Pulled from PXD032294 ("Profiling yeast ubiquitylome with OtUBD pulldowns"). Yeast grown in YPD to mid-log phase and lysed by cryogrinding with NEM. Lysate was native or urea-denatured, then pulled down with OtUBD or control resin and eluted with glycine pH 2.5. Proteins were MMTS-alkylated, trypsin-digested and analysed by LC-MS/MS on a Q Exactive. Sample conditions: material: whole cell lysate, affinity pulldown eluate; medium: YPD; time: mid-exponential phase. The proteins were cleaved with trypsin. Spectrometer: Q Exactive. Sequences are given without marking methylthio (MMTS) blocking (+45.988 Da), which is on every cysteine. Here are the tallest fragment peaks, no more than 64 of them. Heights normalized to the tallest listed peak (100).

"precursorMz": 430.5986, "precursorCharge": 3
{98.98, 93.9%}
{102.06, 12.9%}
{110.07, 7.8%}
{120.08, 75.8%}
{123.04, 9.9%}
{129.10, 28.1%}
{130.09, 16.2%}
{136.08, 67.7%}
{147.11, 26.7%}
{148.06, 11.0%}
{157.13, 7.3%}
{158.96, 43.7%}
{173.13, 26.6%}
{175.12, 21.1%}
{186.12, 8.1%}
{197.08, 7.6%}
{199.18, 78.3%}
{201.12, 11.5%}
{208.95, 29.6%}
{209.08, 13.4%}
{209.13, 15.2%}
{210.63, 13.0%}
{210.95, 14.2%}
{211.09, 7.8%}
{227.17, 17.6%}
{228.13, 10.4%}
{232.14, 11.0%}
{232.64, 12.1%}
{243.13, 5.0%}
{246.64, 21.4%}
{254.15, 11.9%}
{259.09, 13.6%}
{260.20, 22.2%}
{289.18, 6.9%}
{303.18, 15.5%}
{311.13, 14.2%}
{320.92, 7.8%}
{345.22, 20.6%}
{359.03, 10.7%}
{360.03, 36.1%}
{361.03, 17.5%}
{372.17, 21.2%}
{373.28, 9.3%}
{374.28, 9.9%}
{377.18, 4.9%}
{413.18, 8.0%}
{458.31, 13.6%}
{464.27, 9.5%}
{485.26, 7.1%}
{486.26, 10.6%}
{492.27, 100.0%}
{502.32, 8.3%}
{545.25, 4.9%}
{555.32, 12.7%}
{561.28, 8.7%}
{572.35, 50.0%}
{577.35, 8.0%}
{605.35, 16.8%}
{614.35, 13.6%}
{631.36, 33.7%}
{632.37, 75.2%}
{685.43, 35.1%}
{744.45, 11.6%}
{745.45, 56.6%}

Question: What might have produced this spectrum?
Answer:
* TRPHILNLLGR [0.99]

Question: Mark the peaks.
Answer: 175.12 y1 +R, 232.14 y2 +G, 345.22 y3 +L, 458.31 y4 +L, 572.35 y5 +N, 685.43 y6 +L, 492.27 b4, 246.64 b4^2, 605.35 b5 +I, 303.18 b5^2, 555.32 y5-NH3, 464.27 a4, 577.35 a5, 110.07 immonium H

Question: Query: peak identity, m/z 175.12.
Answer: Peak at m/z 175.12, assigned y1: the last residue (R), charge 1+.